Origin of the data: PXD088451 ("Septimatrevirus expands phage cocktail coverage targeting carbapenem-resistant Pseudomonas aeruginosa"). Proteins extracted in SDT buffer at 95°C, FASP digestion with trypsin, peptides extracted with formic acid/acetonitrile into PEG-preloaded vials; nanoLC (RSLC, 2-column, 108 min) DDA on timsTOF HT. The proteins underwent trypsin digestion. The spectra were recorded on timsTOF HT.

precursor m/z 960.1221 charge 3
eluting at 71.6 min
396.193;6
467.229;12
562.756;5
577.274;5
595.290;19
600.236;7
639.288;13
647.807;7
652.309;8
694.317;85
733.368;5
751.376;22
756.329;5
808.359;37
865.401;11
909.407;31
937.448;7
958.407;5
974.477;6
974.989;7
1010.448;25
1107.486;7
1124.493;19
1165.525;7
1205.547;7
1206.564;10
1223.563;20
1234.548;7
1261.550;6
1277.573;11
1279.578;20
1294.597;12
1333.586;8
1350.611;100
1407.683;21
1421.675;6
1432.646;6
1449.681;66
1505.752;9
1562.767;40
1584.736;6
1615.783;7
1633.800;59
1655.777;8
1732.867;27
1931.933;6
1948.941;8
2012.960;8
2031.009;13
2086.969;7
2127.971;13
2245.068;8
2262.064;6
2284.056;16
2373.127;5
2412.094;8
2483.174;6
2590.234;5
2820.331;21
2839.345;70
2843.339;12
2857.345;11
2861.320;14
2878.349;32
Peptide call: unknown
Observed mass: 2877.344 Da